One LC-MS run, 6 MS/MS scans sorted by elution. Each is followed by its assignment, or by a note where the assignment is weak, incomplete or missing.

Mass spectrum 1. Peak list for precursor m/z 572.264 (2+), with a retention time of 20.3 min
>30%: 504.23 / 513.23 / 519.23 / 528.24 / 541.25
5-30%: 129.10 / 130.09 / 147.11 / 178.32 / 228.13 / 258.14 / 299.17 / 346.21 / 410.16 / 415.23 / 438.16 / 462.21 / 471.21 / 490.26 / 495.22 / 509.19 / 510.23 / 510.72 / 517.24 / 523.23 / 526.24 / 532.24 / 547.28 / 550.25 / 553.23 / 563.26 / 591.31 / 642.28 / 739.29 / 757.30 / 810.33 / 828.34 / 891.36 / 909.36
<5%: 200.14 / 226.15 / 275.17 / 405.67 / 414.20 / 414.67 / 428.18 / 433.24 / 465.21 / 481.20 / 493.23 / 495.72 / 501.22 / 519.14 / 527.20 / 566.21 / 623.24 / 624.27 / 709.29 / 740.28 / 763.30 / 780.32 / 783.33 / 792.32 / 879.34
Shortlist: {"GTIADATGSAQK and an aluminium ion in place of three protons (+23.958 Da), position not fixed by the fragments": "90%"}
Assigned peaks: 129.10 is y1-H2O; 130.09 is y1-NH3; 147.11 is y1; 258.14 is y2-NH3; 275.17 is y2; 346.21 is y3; 415.23 is y4-H2O; 428.18 is y9-NH3²⁺; 433.24 is y4; 490.26 is y5; 493.23 is y10²⁺; 553.23 is b6; 563.26 is precursor-H2O²⁺; 591.31 is y6; 780.32 is b9-H2O; 783.33 is y8-H2O

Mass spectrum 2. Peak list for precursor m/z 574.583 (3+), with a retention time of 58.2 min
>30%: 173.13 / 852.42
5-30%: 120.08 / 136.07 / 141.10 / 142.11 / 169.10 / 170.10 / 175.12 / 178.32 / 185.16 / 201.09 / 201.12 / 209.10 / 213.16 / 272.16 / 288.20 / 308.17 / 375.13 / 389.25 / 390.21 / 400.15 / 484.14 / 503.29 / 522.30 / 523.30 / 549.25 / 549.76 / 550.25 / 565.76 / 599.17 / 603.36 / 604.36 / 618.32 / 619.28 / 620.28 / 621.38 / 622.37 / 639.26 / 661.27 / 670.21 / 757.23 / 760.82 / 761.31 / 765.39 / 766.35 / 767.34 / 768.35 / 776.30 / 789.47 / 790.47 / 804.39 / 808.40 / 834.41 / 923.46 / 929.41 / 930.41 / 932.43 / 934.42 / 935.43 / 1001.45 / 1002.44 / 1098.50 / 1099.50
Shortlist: {"SIAEMQDASFDNTLR plus an aluminium ion in place of three protons (+23.958 Da), site not determined": "90%"}
Assigned peaks: 120.08 is F immonium; 173.13 is a2; 175.12 is y1; 201.12 is b2; 272.16 is b3; 288.20 is y2; 389.25 is y3; 503.29 is y4; 618.32 is y5; 661.27 is y11²⁺; 761.31 is y13²⁺; 765.39 is y6; 834.41 is y7-H2O; 852.42 is y7; 923.46 is y8

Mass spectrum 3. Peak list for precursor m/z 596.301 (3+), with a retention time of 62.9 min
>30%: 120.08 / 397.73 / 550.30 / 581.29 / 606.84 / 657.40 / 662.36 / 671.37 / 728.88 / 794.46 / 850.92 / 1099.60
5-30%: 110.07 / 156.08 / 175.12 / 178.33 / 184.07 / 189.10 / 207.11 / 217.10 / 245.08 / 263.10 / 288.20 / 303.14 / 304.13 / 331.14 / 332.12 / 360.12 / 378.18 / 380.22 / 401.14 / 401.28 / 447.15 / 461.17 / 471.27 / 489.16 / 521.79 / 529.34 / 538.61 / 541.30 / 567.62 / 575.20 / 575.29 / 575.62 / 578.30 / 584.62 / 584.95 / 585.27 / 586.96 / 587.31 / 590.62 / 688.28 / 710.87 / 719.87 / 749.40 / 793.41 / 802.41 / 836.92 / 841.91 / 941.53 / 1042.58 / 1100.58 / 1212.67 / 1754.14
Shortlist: {"NSFDE[Dehydrated]IGTFHQQILR": "65%", "NSFD[Dehydrated]EIGTFHQQILR": "20%"}
Same sequence; the site is what is uncertain.
Assigned peaks (best match): 110.07 is H immonium; 120.08 is F immonium; 175.12 is y1; 184.07 is b2-H2O; 263.10 is int. FD; 288.20 is y2; 331.14 is b3-H2O; 332.12 is b3-NH3; 397.73 is y6²⁺; 401.28 is y3; 447.15 is b4-NH3; 471.27 is y7²⁺; 521.79 is y8²⁺; 529.34 is y4; 541.30 is y9-H2O²⁺; 550.30 is y9²⁺; 575.20 is b5; 590.62 is precursor-NH3³⁺; 606.84 is y10²⁺; 657.40 is y5; 662.36 is y11²⁺; 710.87 is y12-H2O²⁺; 719.87 is y12²⁺; 793.41 is y13²⁺; 794.46 is y6; 836.92 is y14²⁺; 941.53 is y7; 1042.58 is y8; 1099.60 is y9

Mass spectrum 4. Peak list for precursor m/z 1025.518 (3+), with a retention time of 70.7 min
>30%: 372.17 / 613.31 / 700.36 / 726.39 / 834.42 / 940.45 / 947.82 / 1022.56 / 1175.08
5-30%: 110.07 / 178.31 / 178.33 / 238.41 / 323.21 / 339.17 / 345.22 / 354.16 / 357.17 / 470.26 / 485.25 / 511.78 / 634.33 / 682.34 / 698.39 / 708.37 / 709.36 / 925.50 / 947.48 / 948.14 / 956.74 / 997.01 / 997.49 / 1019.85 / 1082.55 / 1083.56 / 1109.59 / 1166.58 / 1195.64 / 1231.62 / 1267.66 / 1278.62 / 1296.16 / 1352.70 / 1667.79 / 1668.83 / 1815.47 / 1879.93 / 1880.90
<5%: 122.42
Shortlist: {"SFHLQLPSTALPDPTSDSASPPKPEEGLR": "90%"}
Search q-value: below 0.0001
Order not shown by the fragments: S1-F2, P7-A10, P12-D13, P14-D17, S18-A19, P22-K23, P24-E26, G27-R29
Assigned peaks: 110.07 is H immonium; 323.21 is int. PPK; 345.22 is y3; 354.16 is b3-H2O; 357.17 is int. PSTA; 372.17 is b3; 470.26 is int. PSTAL; 485.25 is b4; 511.78 is y9²⁺; 613.31 is b5; 634.33 is y12²⁺; 700.36 is y6; 708.37 is b6-H2O; 709.36 is b6-NH3; 726.39 is b6; 834.42 is y16²⁺; 925.50 is y8; 940.45 is y18²⁺; 947.48 is y27³⁺; 947.82 is y27³⁺ isotope; 997.01 is y19²⁺; 1019.85 is precursor-NH3³⁺; 1022.56 is y9; 1082.55 is b10; 1109.59 is y10; 1166.58 is y23-NH3²⁺; 1175.08 is y23²⁺; 1195.64 is b11; 1231.62 is y24²⁺; 1267.66 is y12; 1667.79 is y16; 1879.93 is y18

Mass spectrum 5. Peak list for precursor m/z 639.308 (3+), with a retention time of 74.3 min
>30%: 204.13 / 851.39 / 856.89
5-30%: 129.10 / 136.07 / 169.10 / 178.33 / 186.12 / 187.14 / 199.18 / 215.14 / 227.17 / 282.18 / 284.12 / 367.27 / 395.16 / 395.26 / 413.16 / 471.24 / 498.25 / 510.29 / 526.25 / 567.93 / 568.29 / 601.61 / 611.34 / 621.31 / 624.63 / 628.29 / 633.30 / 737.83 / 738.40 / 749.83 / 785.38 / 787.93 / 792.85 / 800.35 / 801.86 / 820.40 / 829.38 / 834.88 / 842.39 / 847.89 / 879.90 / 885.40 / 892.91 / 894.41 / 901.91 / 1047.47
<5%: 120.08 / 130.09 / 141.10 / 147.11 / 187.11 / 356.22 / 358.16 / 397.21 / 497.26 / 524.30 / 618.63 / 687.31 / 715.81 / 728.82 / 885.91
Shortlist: {"LTVQTPYWVEVGSVDGK, carrying a calcium ion in place of two protons (+37.947 Da) at an undetermined site": "40%"}
Assigned peaks: 129.10 is y1-H2O; 130.09 is y1-NH3; 136.07 is Y immonium; 147.11 is y1; 186.12 is y2-H2O; 187.11 is y2-NH3; 187.14 is a2; 204.13 is y2; 215.14 is b2; 567.93 is y15³⁺; 601.61 is y16³⁺; 633.30 is precursor-H2O³⁺; 687.31 is y12²⁺; 728.82 is y13-H2O²⁺; 737.83 is y13²⁺; 792.85 is y14-H2O²⁺; 801.86 is y14²⁺; 842.39 is y15-H2O²⁺; 851.39 is y15²⁺; 892.91 is y16-H2O²⁺; 901.91 is y16²⁺

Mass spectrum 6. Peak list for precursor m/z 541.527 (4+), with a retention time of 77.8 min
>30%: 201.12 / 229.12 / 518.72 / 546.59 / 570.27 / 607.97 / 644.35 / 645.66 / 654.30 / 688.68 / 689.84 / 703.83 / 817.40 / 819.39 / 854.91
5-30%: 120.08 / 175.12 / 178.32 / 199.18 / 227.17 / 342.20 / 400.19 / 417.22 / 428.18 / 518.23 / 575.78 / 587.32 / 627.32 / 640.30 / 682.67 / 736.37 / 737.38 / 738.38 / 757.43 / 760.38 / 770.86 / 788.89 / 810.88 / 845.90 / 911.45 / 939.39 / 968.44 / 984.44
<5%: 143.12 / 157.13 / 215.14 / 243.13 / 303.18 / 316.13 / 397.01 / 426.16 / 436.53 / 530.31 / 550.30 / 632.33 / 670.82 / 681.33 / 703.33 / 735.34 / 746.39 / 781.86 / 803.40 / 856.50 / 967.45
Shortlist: {"VEIIAPAEFQGNVIGGINQR plus a calcium ion in place of two protons (+37.947 Da), site not determined": "90%"}
Assigned peaks: 120.08 is F immonium; 175.12 is y1; 201.12 is a2; 229.12 is b2; 303.18 is y2; 342.20 is b3; 400.19 is y3-NH3; 417.22 is y3; 530.31 is y4; 587.32 is y5; 627.32 is y6-NH3; 644.35 is y6; 735.34 is y13²⁺; 757.43 is y7; 770.86 is y14²⁺; 810.88 is y15-NH3²⁺; 819.39 is y15²⁺; 845.90 is y16-H2O²⁺; 854.91 is y16²⁺; 856.50 is y8; 911.45 is y17²⁺

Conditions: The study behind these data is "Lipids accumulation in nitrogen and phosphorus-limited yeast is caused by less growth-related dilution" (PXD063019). The study's record names Yarrowia lipolytica and Rhodotorula toruloides. The protease here was trypsin. Dissociation method: HCD.